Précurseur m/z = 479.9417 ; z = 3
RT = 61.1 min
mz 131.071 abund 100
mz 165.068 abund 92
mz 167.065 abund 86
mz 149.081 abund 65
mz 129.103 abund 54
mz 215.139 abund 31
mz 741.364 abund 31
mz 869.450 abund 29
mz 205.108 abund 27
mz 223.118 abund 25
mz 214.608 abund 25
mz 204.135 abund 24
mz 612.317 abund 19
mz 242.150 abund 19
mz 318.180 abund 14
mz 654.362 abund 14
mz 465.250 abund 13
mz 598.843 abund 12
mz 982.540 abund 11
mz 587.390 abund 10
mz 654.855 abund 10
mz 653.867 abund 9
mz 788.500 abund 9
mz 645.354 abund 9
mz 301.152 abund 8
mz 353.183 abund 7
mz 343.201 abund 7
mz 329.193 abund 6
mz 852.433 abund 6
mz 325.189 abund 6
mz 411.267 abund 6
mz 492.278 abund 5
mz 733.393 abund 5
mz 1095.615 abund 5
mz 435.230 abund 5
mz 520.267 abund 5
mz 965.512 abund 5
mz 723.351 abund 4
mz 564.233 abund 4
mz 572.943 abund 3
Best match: IQTLIKEFFNGK
Estimated probability: 0.99
Mods: none | Calculated monoisotopic mass: 1436.8028 Da | Bonds covered: 9 of 11 | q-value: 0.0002 | Protein: Heat shock 70 kDa protein (P11144) | Organism: Plasmodium falciparum | Measured neutral mass: 1436.803 Da | Residues whose order the peaks leave open: I1-Q2, G11-K12
What each peak is: 204.14 (y2), 318.18 (y3), 465.25 (y4), 612.32 (y5), 741.36 (y6), 869.45 (y7), 435.23 (y7 2+), 982.54 (y8), 1095.62 (y9), 598.84 (y10 2+), 242.15 (b2), 343.20 (b3), 129.10 (y1-H2O), 301.15 (y3-NH3), 723.35 (y6-H2O), 852.43 (y7-NH3), 965.51 (y8-NH3), 653.87 (y11-H2O 2+), 654.36 (y11-NH3 2+), 325.19 (b3-H2O)

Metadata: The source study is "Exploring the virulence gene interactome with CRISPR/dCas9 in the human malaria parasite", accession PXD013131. The sample was obtained from Plasmodium falciparum 3D7. The digest was prepared with trypsin. Measured on Q Exactive HF-X (HCD).